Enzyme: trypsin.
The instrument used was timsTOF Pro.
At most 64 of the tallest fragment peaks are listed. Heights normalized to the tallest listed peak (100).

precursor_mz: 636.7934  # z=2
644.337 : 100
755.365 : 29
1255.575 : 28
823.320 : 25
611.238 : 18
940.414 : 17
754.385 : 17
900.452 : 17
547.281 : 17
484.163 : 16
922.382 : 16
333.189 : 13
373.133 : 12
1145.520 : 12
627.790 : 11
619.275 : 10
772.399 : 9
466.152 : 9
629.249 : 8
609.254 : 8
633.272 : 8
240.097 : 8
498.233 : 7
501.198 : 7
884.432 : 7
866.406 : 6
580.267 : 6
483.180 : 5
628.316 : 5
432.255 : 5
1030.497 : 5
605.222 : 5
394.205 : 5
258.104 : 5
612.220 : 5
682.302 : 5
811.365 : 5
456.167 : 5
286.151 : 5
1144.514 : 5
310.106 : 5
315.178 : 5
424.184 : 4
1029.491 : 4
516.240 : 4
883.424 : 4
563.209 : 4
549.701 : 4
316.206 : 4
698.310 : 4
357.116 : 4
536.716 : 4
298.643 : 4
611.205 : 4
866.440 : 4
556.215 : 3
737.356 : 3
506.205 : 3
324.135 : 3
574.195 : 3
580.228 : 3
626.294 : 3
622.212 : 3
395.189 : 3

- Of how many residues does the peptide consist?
  Number of residues: 10.

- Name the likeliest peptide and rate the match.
  1. QDEQQPDVWK, probability 0.99

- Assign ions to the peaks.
  int VW at 286.151, y2-H2O at 315.178, y2 at 333.189, b3 at 373.133, y3 at 432.255, b4-H2O at 483.180, b4-NH3 at 484.163, int PDVW at 498.233, b4 at 501.198, y4 at 547.281, b5-H2O at 611.238, b5-NH3 at 612.220, p-H2O^2+ at 627.790, b5 at 629.249, y5 at 644.337, y6-H2O at 754.385, y6-NH3 at 755.365, y6 at 772.399, b7-H2O at 823.320, y7-NH3 at 883.424, y7 at 900.452, b8-H2O at 922.382, b8 at 940.414, y8 at 1029.491, y8 13C at 1030.497, y9 at 1144.514